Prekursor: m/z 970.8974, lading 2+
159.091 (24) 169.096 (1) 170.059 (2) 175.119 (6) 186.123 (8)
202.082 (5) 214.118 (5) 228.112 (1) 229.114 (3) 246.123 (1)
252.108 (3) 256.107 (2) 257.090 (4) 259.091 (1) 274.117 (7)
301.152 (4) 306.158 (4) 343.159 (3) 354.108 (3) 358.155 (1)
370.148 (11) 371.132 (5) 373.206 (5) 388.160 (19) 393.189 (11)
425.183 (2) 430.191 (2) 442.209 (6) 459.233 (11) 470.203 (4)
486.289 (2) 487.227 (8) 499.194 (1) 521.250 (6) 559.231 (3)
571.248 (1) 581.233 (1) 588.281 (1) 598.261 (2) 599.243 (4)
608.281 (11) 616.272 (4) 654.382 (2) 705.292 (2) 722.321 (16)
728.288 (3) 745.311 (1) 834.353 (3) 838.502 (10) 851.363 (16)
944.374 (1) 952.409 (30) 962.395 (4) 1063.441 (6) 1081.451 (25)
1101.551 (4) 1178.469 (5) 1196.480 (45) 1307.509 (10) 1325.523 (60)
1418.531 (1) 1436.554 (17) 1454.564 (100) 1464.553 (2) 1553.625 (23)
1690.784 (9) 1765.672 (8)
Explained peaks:
y12	1454.564
y11	1325.523
y10	1196.480
y8	952.409
y9	1081.451
imm W	159.091
y13	1553.625
b3	388.160
y12-H2O	1436.554
y7	851.363
y6	722.321
b3-H2O	370.148
a4	459.233
y3	393.189
y5	608.281
y11-H2O	1307.509
internal-NV-CO	186.123
b4	487.227
b2	274.117
y1	175.119
y9-H2O	1063.441
y4	521.250
y10-H2O	1178.469
b3-NH3	371.132
internal-NV	214.118
internal-SN	202.082
b5	616.272
b5-NH3	599.243
internal-SNV	301.152
y2	306.158
b4-NH3	470.203
internal-NVE	343.159
b6-NH3	728.288
y6-NH3	705.292
b5-H2O	598.261
internal-SNVE	430.191
b2-H2O	256.107
b6	745.311
internal-EE	259.091
a2	246.123
Proposed peptide: WSNVEEDETENSQSMR
Estimated confidence: high
Alternatives: n/a
Chemical formula: C77H117N23O34S; Monoisotopic mass: 1939.7854 Da; Neutral mass: 1939.780 Da

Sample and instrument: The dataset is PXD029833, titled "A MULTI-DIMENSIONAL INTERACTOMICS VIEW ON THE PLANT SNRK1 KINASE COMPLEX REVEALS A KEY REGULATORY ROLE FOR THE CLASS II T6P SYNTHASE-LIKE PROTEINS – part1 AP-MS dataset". The sample derives from Arabidopsis thaliana. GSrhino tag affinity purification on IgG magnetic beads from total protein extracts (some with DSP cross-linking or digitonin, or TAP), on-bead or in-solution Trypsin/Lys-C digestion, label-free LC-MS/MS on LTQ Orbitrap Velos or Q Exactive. Enzyme: trypsin.